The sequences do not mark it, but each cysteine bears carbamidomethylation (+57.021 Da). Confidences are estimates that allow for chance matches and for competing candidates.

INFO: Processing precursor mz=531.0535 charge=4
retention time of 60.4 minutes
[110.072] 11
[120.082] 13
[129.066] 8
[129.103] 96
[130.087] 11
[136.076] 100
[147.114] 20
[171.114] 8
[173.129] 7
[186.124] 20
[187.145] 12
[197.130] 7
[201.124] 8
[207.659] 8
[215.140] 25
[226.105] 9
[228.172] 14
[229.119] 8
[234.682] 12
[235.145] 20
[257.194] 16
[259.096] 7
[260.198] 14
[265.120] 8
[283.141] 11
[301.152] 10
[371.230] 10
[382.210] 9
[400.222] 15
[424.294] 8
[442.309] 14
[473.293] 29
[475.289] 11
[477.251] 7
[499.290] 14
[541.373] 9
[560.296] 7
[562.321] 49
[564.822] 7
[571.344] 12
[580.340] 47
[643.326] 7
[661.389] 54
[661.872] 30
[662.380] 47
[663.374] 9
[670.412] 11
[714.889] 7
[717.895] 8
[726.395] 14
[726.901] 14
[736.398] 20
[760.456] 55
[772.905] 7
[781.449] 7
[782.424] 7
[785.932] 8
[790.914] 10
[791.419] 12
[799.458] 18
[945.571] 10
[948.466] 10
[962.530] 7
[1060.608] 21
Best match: VKTIVEEYVDGKVVSSQIK (0.99)
Modified residues: none
Formula: C95H161N23O31
Monoisotopic mass: 2120.1729 Da
Precursor error: +5.7 ppm
Intensity explained: 72%
Organism: Pogona vitticeps
Measured neutral mass: 2120.185 Da
Peak labels:
y1+ 147.114
y2+ 260.198
y4+ 475.289
y5+ 562.321
y6+ 661.389
y7+ 760.456
y9+ 945.571
y9++ 473.293
y10+ 1060.608
y11++ 580.340
y12++ 661.872
y13++ 726.395
y14++ 790.914
b2+ 228.172
b4+ 442.309
b5+ 541.373
b6+ 670.412
b7+ 799.458
b8+ 962.530
y1-H2O+ 129.103
y1-NH3+ 130.087
y3-NH3+ 371.230
b4-H2O+ 424.294
b7-H2O+ 781.449
b7-NH3+ 782.424
internal-GK 186.124
internal-TI-CO 187.145
internal-TI-H2O 197.130
internal-VE-CO 201.124
internal-TI 215.140
internal-VE 229.119
internal-EE 259.096
internal-DGK 301.152
internal-VDGK 400.222
immonium Y 136.076
y13++ isotope 726.901
y14++ isotope 791.419

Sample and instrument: The study covers Anolis carolinensis and Pogona vitticeps. The sample: material: back skin. The digest was prepared with trypsin. The instrument was Orbitrap Exploris 480, and the fragmentation method was HCD.